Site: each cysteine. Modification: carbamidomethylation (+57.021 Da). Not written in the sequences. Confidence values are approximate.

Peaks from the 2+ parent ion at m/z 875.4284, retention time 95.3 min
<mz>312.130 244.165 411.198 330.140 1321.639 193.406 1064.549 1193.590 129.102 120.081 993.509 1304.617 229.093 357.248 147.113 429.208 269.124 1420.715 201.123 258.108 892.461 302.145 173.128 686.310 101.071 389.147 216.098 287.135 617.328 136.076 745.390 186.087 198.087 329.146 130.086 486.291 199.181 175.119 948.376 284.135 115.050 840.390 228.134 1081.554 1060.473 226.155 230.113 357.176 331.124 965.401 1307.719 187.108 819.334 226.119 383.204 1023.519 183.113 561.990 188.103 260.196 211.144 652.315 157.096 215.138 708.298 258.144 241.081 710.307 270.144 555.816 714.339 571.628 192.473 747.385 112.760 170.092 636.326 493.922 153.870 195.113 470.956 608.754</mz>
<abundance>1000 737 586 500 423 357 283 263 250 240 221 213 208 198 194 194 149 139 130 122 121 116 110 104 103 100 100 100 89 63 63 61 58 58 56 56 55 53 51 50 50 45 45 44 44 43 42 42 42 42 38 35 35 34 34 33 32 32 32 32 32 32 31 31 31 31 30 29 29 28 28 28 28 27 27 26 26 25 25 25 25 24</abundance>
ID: (carb)-ANTVQEATFQMELPK, probability 99%
Modifications: carbamylation on the N-terminus | Molecular formula: C75H120N20O26S | Precursor mass error: +1.1 ppm | Intensity explained: 79% | Bond coverage: 14 of 14 | Taxon: Homo sapiens | Neutral mass: 1748.842 Da | Order not shown by the fragments: none
Peak assignments: 147.113 = y1 | 244.165 = y2 | 357.248 = y3 | 486.291 = y4 | 617.328 = y5 | 745.390 = y6 | 892.461 = y7 | 993.509 = y8 | 1064.549 = y9 | 1193.590 = y10 | 1321.639 = y11 | 1420.715 = y12 | 115.050 = b1 | 229.093 = b2 | 330.140 = b3 | 429.208 = b4 | 686.310 = b6 | 129.102 = y1-H2O | 130.086 = y1-NH3 | 226.155 = y2-H2O | 1304.617 = y11-NH3 | 652.315 = y11-H2O(2+) | 312.130 = b3-H2O | 411.198 = b4-H2O | 840.390 = b8-H2O | 302.145 = a3 | 173.128 = TV-CO internal | 183.113 = TV-H2O internal | 188.103 = NT-CO internal | 198.087 = NT-H2O internal | 201.123 = TV internal | 211.144 = LP internal | 216.098 = NT internal | 228.134 = VQ internal | 230.113 = QE-CO internal | 258.108 = QE internal | 329.146 = QEA internal | 357.176 = VQE internal | 389.147 = QME internal | 101.071 = immonium Q | 120.081 = immonium F

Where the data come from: This one is from Homo sapiens. Digestion protease: trypsin. Fragmentation method: HCD.